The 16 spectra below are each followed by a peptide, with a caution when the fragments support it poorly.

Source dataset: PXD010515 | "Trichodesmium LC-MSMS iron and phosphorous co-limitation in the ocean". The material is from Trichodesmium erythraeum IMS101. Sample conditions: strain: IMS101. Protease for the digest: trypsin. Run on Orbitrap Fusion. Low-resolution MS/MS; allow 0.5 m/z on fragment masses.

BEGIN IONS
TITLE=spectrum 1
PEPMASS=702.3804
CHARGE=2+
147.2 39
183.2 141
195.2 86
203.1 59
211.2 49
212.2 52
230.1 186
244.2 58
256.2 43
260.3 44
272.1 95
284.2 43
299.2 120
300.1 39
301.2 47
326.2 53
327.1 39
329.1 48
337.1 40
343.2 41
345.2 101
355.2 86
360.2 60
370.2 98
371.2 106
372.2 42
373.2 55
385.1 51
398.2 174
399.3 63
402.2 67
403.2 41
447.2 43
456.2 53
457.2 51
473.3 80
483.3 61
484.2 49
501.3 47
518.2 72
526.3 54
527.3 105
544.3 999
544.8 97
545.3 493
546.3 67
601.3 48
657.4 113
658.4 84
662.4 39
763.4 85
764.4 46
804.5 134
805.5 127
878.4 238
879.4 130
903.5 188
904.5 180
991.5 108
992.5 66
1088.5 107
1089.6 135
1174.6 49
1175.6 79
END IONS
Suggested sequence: unidentified
Observed mass: 1402.746 Da

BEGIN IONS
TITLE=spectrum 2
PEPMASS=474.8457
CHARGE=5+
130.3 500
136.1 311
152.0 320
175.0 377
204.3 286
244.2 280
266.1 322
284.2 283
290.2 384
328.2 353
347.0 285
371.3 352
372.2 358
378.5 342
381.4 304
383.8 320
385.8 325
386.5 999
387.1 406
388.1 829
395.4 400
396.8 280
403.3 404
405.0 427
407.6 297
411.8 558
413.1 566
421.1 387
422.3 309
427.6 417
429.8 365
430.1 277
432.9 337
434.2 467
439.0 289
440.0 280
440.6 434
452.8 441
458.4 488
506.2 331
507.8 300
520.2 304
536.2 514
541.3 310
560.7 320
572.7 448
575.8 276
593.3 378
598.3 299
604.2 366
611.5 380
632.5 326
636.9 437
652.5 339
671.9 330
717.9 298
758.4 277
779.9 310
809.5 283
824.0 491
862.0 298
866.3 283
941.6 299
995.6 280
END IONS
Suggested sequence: no peptide assigned
Observed mass: 2369.192 Da

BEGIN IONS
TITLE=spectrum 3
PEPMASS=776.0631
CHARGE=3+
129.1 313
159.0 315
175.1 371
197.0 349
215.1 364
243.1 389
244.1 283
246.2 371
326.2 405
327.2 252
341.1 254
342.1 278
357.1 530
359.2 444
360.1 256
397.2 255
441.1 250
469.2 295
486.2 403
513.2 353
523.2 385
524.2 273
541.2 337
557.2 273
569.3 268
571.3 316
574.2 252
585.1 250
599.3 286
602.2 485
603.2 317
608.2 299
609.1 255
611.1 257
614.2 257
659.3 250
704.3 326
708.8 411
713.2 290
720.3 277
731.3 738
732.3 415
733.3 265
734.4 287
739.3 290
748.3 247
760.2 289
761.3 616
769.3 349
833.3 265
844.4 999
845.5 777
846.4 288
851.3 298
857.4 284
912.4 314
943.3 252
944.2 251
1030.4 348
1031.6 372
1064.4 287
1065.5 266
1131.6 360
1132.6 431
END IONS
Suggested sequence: unknown
Observed mass: 2325.167 Da

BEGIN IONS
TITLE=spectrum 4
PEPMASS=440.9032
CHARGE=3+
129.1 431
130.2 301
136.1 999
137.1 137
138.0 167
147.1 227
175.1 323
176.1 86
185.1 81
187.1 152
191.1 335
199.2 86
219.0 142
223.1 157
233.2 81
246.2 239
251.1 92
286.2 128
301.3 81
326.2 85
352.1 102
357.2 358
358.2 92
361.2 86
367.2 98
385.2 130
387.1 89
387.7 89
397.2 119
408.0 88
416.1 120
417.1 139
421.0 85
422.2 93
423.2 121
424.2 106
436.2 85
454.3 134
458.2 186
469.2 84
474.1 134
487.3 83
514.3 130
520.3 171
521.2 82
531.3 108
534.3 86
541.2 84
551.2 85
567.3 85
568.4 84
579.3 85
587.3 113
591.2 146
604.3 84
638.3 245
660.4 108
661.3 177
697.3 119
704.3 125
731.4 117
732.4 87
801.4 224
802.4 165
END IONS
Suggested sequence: YSQTHLAYPIK, firm
Theoretical neutral mass: 1319.6874 Da
Backbone bonds with an ion: 7 of 10
Observed mass: 1319.688 Da
Labelled peaks: 129.1: y1-18 | 136.1: immonium Y | 147.1: y1 | 251.1: b2 | 357.2: y3 | 358.2: y3+i | 520.3: y4 | 531.3: b9^2 | 591.2: y5 | 704.3: y6 | 801.4: b7

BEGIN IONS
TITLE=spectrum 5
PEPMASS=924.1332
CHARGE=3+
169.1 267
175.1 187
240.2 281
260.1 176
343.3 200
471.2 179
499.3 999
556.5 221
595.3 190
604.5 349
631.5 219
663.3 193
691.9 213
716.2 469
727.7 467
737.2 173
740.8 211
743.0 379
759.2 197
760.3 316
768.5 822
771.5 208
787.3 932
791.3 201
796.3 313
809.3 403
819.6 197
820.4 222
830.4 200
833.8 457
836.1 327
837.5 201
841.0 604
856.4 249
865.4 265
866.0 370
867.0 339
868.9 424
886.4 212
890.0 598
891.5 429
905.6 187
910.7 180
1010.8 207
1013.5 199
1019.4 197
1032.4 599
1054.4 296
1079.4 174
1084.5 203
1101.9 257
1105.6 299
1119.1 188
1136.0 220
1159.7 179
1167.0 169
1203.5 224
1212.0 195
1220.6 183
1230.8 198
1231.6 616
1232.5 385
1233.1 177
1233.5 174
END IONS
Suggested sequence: unassigned
Observed mass: 2769.378 Da

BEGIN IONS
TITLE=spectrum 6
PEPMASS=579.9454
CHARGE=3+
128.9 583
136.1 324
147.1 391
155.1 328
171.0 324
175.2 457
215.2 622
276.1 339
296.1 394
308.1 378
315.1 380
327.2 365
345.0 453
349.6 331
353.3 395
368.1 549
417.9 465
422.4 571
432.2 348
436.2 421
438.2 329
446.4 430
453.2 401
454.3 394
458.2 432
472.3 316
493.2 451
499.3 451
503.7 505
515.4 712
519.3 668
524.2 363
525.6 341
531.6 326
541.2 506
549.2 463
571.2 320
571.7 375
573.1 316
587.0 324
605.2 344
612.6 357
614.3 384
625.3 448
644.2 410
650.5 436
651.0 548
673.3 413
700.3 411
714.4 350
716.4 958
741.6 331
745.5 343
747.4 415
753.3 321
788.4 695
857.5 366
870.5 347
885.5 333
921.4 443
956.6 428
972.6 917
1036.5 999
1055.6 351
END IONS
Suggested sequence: unidentified
Observed mass: 1736.814 Da

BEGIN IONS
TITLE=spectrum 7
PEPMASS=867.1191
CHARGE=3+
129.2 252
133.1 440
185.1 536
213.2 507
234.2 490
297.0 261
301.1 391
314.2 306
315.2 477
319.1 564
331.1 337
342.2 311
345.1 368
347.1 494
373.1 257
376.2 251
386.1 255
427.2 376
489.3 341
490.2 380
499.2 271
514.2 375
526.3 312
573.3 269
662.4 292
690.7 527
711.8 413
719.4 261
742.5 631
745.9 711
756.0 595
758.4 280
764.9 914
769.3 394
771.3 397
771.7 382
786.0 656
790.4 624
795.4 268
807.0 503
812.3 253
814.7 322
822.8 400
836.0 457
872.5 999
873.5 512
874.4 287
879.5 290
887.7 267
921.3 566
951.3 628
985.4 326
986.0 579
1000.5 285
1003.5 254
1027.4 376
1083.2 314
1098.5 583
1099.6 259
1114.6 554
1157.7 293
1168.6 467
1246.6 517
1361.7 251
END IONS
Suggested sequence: no confident match
Observed mass: 2598.335 Da

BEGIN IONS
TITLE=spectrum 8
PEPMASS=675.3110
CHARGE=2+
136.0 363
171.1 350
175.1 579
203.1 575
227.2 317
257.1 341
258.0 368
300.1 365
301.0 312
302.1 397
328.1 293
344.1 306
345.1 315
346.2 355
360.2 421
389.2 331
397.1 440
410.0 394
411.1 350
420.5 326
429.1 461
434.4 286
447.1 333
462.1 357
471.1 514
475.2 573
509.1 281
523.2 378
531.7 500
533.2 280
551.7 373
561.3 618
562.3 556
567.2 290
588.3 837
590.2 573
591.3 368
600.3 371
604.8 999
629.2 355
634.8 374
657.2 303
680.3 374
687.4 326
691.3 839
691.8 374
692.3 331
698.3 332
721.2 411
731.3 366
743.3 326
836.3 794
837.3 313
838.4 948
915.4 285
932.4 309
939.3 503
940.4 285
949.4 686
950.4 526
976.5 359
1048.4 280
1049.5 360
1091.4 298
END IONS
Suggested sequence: QDGQFSVLFT[+79.9663]K, fair
Observed mass: 1348.607 Da
Labelled peaks: 328.1: y2 | 429.1: b4 | 475.2: y3 | 588.3: y4 | 687.4: y5 | 1049.5: y8

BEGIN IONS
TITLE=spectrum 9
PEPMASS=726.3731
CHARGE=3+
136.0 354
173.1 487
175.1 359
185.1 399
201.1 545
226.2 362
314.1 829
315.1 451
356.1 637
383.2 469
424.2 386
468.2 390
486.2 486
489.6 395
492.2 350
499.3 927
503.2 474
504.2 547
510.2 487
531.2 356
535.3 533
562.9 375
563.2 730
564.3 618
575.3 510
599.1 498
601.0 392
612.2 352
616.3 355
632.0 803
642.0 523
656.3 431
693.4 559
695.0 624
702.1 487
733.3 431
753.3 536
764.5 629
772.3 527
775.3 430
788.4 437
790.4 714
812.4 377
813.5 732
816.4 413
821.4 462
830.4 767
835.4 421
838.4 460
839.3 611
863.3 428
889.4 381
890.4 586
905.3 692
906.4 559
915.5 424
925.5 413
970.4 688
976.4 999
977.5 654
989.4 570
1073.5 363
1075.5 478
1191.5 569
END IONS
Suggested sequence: no peptide assigned
Observed mass: 2176.097 Da

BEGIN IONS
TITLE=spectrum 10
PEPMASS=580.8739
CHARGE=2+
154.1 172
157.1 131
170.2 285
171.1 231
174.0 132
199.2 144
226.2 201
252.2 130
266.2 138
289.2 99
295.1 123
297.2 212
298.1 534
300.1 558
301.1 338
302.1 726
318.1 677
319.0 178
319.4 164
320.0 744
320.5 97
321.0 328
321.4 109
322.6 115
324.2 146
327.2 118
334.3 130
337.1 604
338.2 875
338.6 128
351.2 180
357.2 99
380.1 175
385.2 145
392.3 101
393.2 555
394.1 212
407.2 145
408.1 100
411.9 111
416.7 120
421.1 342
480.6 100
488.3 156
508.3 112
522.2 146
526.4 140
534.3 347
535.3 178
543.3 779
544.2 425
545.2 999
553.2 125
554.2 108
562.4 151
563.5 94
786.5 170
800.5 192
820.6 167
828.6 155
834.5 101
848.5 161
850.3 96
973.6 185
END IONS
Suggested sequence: no peptide assigned
Observed mass: 1159.733 Da

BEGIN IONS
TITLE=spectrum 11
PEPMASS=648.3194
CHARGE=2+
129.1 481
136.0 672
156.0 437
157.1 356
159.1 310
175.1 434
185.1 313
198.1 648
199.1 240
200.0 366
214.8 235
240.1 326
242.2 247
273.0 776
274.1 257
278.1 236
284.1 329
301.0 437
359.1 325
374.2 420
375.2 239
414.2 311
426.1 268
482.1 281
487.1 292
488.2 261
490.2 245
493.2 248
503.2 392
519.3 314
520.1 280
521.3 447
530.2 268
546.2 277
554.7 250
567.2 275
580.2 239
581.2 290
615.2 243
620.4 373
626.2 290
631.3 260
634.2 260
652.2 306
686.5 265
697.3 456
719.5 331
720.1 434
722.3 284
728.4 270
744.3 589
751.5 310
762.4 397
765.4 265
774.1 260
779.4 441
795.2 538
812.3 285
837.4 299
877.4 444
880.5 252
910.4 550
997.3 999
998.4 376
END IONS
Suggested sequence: no reliable match
Observed mass: 1294.624 Da

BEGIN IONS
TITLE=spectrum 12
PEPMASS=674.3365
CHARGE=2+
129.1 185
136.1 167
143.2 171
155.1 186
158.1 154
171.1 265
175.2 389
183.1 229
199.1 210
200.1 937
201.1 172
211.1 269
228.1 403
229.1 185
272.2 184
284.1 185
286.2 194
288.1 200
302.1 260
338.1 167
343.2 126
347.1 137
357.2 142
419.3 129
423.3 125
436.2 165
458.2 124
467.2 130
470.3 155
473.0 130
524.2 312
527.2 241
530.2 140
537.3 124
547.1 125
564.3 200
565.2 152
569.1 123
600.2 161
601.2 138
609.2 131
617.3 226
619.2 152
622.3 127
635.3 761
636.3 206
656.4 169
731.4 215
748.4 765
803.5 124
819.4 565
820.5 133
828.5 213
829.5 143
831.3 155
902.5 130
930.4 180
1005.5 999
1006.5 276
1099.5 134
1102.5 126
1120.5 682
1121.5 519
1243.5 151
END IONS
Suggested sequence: VVSDESWDVRR, speculative
Observed mass: 1346.658 Da
Labelled peaks: 158.1: y1-17 | 171.1: a2 | 175.2: y1 | 199.1: b2 | 286.2: b3 | 530.2: b5 | 617.3: b6 | 731.4: y5 | 930.4: y7-17

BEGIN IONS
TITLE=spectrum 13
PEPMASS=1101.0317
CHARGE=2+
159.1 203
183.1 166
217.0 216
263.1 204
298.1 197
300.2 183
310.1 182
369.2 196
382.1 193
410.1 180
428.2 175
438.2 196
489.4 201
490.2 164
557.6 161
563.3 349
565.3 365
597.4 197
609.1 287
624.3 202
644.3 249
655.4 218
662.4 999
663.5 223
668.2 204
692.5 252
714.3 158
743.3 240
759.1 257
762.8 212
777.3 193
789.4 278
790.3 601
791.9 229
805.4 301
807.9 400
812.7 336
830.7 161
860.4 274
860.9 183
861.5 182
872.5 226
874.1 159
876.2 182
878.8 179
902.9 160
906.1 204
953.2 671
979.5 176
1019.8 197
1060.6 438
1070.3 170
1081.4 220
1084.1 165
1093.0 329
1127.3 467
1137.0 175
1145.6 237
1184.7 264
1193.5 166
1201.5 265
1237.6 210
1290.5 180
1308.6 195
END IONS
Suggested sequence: unknown
Observed mass: 2200.049 Da

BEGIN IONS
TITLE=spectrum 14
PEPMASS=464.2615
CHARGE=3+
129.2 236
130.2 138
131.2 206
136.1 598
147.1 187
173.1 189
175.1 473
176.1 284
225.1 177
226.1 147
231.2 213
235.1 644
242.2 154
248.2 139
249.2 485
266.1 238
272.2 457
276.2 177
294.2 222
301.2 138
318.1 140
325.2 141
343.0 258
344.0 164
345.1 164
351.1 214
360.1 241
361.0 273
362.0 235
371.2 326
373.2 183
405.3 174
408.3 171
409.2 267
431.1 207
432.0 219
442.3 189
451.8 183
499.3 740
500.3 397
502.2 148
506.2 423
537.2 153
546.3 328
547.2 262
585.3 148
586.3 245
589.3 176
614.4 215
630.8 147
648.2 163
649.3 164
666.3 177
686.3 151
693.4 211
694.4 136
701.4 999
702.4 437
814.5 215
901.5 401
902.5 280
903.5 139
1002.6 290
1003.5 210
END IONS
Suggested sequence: LQFTSISDKPVR, firm
Theoretical neutral mass: 1389.7616 Da
Backbone bonds with an ion: 9 of 11
Observed mass: 1389.763 Da
Labelled peaks: 175.1: y1 | 225.1: b2-17 | 242.2: b2 | 272.2: y7^3 | 371.2: y3 | 499.3: y4 | 614.4: y5 | 701.4: y6 | 702.4: y6+i | 814.5: y7 | 901.5: y8 | 902.5: y8+i | 1002.6: y9 | 1003.5: y9+i

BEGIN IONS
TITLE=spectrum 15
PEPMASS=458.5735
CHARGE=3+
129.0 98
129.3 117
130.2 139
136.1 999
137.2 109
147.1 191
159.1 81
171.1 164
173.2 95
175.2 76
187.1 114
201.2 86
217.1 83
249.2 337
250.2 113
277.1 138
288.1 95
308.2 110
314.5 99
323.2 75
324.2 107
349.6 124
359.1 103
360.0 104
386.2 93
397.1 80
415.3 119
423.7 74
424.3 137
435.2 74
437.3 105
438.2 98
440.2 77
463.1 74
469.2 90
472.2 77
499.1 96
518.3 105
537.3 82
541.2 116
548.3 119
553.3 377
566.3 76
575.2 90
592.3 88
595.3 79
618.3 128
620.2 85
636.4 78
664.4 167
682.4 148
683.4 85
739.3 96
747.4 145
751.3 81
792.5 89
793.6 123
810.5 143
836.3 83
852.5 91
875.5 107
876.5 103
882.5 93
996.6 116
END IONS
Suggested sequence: unknown
Observed mass: 1372.699 Da

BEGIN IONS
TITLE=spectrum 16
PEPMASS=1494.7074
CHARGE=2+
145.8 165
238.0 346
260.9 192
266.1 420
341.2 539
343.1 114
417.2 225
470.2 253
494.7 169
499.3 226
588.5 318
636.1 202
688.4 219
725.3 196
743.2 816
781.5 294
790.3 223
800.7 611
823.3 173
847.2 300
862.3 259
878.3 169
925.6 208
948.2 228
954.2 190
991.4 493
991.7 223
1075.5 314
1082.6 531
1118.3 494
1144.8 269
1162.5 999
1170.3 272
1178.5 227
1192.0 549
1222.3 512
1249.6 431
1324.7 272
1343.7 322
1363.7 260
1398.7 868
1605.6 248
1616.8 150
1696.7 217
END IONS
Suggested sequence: unknown
Observed mass: 2987.400 Da